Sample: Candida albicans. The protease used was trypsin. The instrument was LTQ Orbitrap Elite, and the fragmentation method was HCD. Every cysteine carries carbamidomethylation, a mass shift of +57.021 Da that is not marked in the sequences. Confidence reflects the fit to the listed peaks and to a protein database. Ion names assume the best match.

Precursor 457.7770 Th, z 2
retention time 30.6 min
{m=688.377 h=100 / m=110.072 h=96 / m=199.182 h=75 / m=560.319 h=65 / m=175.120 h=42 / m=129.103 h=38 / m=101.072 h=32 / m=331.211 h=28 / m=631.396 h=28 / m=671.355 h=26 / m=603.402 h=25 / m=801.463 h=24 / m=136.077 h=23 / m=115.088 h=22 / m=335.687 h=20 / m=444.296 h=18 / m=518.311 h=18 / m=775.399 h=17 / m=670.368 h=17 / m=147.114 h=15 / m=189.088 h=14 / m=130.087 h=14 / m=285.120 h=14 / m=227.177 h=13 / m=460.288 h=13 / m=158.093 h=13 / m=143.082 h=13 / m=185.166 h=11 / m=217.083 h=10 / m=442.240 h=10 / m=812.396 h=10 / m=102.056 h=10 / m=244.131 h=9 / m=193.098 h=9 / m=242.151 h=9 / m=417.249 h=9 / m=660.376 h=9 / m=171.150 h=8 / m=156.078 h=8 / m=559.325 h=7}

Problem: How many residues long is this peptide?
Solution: Number of residues: 8.

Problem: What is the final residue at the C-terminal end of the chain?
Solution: R, arginine.

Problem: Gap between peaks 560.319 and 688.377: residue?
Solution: The interval measures 128.058 and matches glutamine (Q), residue mass 128.059.

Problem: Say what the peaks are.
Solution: y6 688.38 | a2 199.18 | y5 560.32 | y1 175.12 | immonium Q 101.07 | y3 331.21 | y6-NH3 671.36 | y7 801.46 | y6-H2O^2 335.69 | y6-H2O 670.37 | b2 227.18 | y1-NH3 158.09 | y4-NH3 442.24 | LQ internal 242.15

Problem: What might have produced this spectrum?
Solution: LLQTQGVR (99%)

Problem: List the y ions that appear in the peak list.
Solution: y1, y3, y5, y6 and y7.

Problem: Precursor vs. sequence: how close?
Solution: Calculation gives m/z 457.7745, hence an error of +5.4 ppm.

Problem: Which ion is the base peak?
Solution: Ion y6 is the peak at m/z 688.377: the last 6 residues (QTQGVR), charge 1+.

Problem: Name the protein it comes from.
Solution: Galactose-1-phosphate uridylyltransferase (GAL7, A0A1D8PCM2), residues 123 to 130.